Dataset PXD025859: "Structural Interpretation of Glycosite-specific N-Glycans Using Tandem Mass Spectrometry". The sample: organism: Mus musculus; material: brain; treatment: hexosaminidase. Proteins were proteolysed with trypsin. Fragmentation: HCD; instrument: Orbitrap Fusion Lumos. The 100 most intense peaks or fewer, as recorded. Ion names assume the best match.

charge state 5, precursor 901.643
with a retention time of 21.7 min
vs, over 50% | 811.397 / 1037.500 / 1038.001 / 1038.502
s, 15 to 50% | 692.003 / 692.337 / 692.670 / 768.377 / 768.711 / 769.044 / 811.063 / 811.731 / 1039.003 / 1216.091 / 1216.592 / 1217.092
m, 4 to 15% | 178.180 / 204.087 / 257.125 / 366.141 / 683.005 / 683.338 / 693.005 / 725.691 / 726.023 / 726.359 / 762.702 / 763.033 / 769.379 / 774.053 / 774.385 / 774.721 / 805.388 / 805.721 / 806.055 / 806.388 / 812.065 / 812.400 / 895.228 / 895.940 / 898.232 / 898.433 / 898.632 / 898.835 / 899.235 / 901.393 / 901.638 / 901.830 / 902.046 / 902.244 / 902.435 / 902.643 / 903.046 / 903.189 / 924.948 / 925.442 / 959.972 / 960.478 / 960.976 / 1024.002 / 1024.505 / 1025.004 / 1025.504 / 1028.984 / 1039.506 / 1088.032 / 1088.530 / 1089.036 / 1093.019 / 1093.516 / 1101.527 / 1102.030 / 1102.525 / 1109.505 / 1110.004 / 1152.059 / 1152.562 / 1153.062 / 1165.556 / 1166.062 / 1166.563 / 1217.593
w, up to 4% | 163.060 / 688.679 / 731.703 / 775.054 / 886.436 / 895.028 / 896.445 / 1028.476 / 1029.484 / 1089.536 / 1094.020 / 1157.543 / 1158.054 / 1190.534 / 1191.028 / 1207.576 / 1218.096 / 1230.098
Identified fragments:
m/z 924.95: y14 2+
m/z 1037.50: y16 2+
m/z 692.00: y16 3+
m/z 1101.53: y17 2+
m/z 1165.56: y18 2+
m/z 895.94: b14 2+
m/z 959.97: b15 2+
m/z 1024.00: b16 2+
m/z 683.01: b16 3+
m/z 1088.03: b17 2+
m/z 725.69: b17 3+
m/z 1152.06: b18 2+
m/z 768.38: b18 3+
m/z 1216.09: b19 2+
m/z 811.06: b19 3+
m/z 1028.98: y16-NH3 2+
m/z 1093.02: y17-NH3 2+
m/z 1207.58: b19-NH3 2+
m/z 898.23: prec-NH3 5+
m/z 901.64: prec 5+
m/z 257.13: internal QQ
m/z 683.34: b16 3+ iso1
m/z 692.34: y16 3+ iso1
m/z 692.67: y16 3+ iso2
m/z 693.01: y16 3+ iso3
m/z 726.02: b17 3+ iso1
m/z 726.36: b17 3+ iso2
m/z 768.71: b18 3+ iso1
m/z 769.04: b18 3+ iso2
m/z 769.38: b18 3+ iso3
m/z 811.40: b19 3+ iso1
m/z 811.73: b19 3+ iso2
m/z 812.07: b19 3+ iso3
m/z 896.45: b14 2+ iso1
m/z 898.43: prec-NH3 5+ iso1
m/z 898.63: prec-NH3 5+ iso2
m/z 898.84: prec-NH3 5+ iso3
m/z 925.44: y14 2+ iso1
m/z 960.48: b15 2+ iso1
m/z 960.98: b15 2+ iso2
m/z 1024.51: b16 2+ iso1
m/z 1025.00: b16 2+ iso2
m/z 1025.50: b16 2+ iso3
m/z 1029.48: y16-NH3 2+ iso1
m/z 1038.00: y16 2+ iso1
m/z 1038.50: y16 2+ iso2
m/z 1039.00: y16 2+ iso3
m/z 1088.53: b17 2+ iso1
m/z 1089.04: b17 2+ iso2
m/z 1089.54: b17 2+ iso3
m/z 1093.52: y17-NH3 2+ iso1
m/z 1094.02: y17-NH3 2+ iso2
m/z 1102.03: y17 2+ iso1
m/z 1102.53: y17 2+ iso2
m/z 1152.56: b18 2+ iso1
m/z 1153.06: b18 2+ iso2
m/z 1166.06: y18 2+ iso1
m/z 1166.56: y18 2+ iso2
m/z 1216.59: b19 2+ iso1
m/z 1217.09: b19 2+ iso2
m/z 1217.59: b19 2+ iso3
Potential peptides:
  HHLLQQQQQQQHQQQQQQQPQQQQQQHQQQQQQQR (90%)
Modifications: none; Explained intensity: 80%; Cleavages seen: 7 of 34; From protein: TBC1 domain family member 5 (Tbc1d5, Q80XQ2); Position in protein: 506-540; Species: Mus musculus; Observed mass: 4503.179 Da